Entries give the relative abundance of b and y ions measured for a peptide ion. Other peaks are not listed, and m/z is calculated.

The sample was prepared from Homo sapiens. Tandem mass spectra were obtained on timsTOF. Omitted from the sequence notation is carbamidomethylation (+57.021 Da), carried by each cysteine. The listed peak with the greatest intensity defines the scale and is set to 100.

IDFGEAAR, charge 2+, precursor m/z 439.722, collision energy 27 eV
(229.118) 17 b2
(246.156) 15 y2
(317.193) 49 y3
(446.236) 8 y4
(503.257) 20 y5
(562.251) 18 b5
(633.288) 17 b6
(650.326) 91 y6
(765.353) 100 y7

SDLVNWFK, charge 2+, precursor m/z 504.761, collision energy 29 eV
(294.181) 13 y2
(316.150) 16 b3
(415.219) 7 b4
(480.261) 21 y3
(594.303) 52 y4
(693.372) 100 y5
(715.341) 13 b6
(806.456) 61 y6
(921.483) 15 y7

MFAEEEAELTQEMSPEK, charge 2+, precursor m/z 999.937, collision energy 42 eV
(373.208) 96 y3
(460.240) 100 y4
(479.196) 82 b4
(591.281) 57 y5
(608.238) 57 b5
(720.323) 63 y6
(737.281) 75 b6
(808.318) 20 b7
(848.382) 75 y7
(937.361) 33 b8
(949.430) 43 y8
(1050.445) 46 b9
(1062.514) 47 y9
(1151.493) 32 b10
(1262.593) 34 y11
(1391.636) 35 y12
(1408.594) 18 b12
(1520.678) 24 y13
(1649.721) 29 y14

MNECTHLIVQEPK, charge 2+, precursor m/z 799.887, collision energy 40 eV
(244.166) 100 y2
(375.133) 50 b3
(501.267) 58 y4
(535.164) 68 b4
(600.335) 55 y5
(636.212) 35 b5
(713.419) 95 y6
(773.271) 49 b6
(826.503) 76 y7
(886.355) 67 b7
(963.562) 44 y8
(999.439) 97 b8
(1064.610) 67 y9
(1355.608) 53 b11

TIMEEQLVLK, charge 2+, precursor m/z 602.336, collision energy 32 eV
(215.139) 24 b2
(260.197) 25 y2
(346.180) 18 b3
(359.265) 25 y3
(472.349) 33 y4
(475.222) 21 b4
(600.408) 45 y5
(729.451) 31 y6
(732.323) 20 b6
(858.493) 61 y7
(944.476) 23 b8
(989.534) 100 y8
(1057.560) 13 b9

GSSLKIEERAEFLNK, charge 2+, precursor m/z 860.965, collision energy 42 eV
(261.156) 35 y2
(374.240) 63 y3
(521.308) 100 y4
(650.351) 50 y5
(1200.622) 32 b11
(1347.690) 28 b12
(1460.774) 48 b13

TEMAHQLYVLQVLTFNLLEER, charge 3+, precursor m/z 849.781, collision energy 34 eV
(304.162) 73 y2
(433.204) 68 y3
(537.258) 94 b9²⁺
(546.288) 18 y4
(567.811) 50 y9²⁺
(593.800) 73 b10²⁺
(617.346) 49 y10²⁺
(657.829) 63 b11²⁺
(659.372) 26 y5
(698.293) 15 b6
(707.363) 72 b12²⁺
(763.905) 55 b13²⁺
(773.415) 78 y6
(811.377) 39 b7
(814.429) 32 b14²⁺
(920.484) 64 y7
(944.985) 55 b16²⁺
(974.440) 55 b8
(1001.527) 57 b17²⁺
(1021.531) 100 y8
(1058.069) 37 b18²⁺
(1073.508) 18 b9
(1134.615) 34 y9
(1186.593) 20 b10
(1233.684) 28 y10
(1314.651) 19 b11
(1361.742) 29 y11
(1474.826) 43 y12

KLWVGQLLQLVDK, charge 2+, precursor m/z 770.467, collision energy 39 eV
(242.186) 19 b2
(262.140) 14 y2
(361.208) 32 y3
(428.266) 42 b3
(474.292) 31 y4
(527.334) 100 b4
(584.355) 28 b5
(602.351) 30 y5
(712.414) 19 b6
(715.435) 46 y6
(825.498) 13 b7
(828.519) 18 y7
(938.582) 24 b8
(956.578) 30 y8
(1013.599) 34 y9
(1066.641) 27 b9
(1112.667) 22 y10
(1179.725) 23 b10
(1278.793) 20 b11
(1298.747) 25 y11
(1393.820) 33 b12
(1411.831) 18 y12

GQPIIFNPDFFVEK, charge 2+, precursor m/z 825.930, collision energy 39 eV
(276.155) 33 y2
(283.140) 41 b3
(396.224) 43 b4
(509.308) 58 b5
(522.292) 80 y4
(656.377) 45 b6
(669.361) 16 y5
(770.420) 54 b7
(881.440) 100 y7
(995.483) 37 y8
(1129.568) 29 b10
(1142.552) 83 y9
(1255.636) 42 y10
(1368.720) 20 y11
(1375.704) 27 b12
(1465.773) 20 y12

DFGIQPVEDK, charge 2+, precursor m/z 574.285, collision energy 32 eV
(263.103) 24 b2
(320.124) 29 b3
(391.182) 20 y3
(433.208) 20 b4
(490.251) 19 y4
(561.267) 11 b5
(587.304) 42 y5
(658.320) 18 b6
(715.362) 97 y6
(757.388) 16 b7
(828.446) 30 y7
(885.468) 100 y8
(886.430) 14 b8